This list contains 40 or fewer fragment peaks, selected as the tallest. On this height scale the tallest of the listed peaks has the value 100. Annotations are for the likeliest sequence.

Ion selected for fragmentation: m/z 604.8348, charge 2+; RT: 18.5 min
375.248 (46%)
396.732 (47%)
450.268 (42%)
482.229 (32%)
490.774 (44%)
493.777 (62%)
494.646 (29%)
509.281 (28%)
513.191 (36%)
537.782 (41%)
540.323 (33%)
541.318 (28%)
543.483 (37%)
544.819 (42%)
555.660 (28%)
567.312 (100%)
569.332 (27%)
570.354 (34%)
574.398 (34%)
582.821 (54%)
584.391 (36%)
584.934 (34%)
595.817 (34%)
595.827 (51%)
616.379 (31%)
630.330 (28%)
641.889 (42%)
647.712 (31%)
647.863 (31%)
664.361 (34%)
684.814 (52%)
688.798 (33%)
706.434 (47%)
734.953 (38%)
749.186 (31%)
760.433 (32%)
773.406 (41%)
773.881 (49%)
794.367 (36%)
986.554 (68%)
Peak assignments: 450.268 = y_4, 664.361 = y_6, 396.732 = y_7^2, 490.774 = y_9^2, 986.554 = b_9, 493.777 = b_9^2, 567.312 = b_10^2, 595.827 = precursor-18^2
Sequence: EVSTKDVKVFG
How sure: 0.99
Mods: none | Formula: C54H89N13O18 | Calculated monoisotopic mass: 1207.6449 Da | Intensity explained: 28% | Bond coverage: 6 of 10 | Species: Mus musculus | Measured neutral mass: 1207.655 Da

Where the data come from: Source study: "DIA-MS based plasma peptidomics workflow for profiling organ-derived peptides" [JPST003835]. Derived from Mus musculus. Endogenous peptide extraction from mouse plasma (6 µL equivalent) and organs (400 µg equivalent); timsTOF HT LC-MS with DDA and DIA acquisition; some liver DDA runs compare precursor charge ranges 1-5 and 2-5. The sample: material: liver; extract: endogenous peptide extract. The samples were not digested with a protease. MS used: timsTOF HT.